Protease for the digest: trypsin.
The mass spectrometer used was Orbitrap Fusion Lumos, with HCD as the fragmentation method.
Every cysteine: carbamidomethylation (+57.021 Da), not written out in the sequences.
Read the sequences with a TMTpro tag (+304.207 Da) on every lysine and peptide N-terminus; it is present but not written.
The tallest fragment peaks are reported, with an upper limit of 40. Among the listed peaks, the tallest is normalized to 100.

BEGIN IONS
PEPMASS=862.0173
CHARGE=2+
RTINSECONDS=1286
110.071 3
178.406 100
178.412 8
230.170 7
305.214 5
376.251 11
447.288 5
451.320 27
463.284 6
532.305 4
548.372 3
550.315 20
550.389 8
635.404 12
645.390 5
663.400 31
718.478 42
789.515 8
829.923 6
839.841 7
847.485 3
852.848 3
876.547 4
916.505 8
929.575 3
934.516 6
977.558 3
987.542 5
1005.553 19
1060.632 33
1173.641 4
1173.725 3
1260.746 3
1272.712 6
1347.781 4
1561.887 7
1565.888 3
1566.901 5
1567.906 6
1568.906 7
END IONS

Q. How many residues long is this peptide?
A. Its length is 12 residues.

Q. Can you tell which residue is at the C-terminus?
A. K (lysine).

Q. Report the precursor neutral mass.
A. By the relation M = (m/z − 1.00728) × 2, M is 1722.020 Da.

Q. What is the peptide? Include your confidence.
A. ASSLPSSAPAVK
ID confidence: 0.99

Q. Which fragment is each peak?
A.
mz,ion
305.214,whole tag
376.251,b1
451.320,y1
463.284,b2
532.305,b3-H2O
550.315,b3
550.389,y2
635.404,a4
645.390,b4-H2O
663.400,b4
718.478,y4
789.515,y5
847.485,b6
876.547,y6
916.505,b7-H2O
934.516,b7
977.558,a8
987.542,b8-H2O
1005.553,b8
1060.632,y8
1173.641,b10
1173.725,y9
1260.746,y10
1272.712,b11
1347.781,y11

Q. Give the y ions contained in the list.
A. y1, y2, y4, y5, y6, y8, y9, y10 and y11.

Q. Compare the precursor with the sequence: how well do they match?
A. +1.6 ppm, based on a calculated m/z of 862.0159.